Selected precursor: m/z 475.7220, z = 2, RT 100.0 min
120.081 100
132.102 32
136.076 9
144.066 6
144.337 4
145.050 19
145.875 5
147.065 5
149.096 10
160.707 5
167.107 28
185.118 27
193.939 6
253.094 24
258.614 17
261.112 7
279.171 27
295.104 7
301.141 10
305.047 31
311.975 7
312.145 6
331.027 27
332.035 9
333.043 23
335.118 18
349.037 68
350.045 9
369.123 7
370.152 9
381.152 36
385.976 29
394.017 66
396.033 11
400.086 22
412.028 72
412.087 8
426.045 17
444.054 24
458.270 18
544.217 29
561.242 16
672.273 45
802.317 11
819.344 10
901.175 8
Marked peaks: 132.102 is y1 +L | 279.171 is y2 +F | 253.094 is b2 +DH | 381.152 is b3 +Q | 544.217 is b4 +Y | 672.273 is b5 +Q | 819.344 is b6 +F | 802.317 is b6-NH3 | 120.081 is F immonium | 136.076 is Y immonium
Match: DHQYQFL
Assignment confidence: 95%
Formula: C44H59N11O13; Calculated monoisotopic mass: 949.4294 Da; Source protein: Transcription intermediary factor 1-beta (TRIM28, Q13263); Stretches of unproven order: D1-H2

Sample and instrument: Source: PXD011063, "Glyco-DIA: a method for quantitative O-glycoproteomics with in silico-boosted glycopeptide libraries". Organism(s): Homo sapiens. The sample: material: serum; depletion: top 12 abundant proteins depleted; extract: Jacalin lectin enrichment (T/Tn glycopeptides), high-pH fractionated. Protein digestion was performed with trypsin. The fragmentation method was HCD, and the measurements were made on Orbitrap Fusion.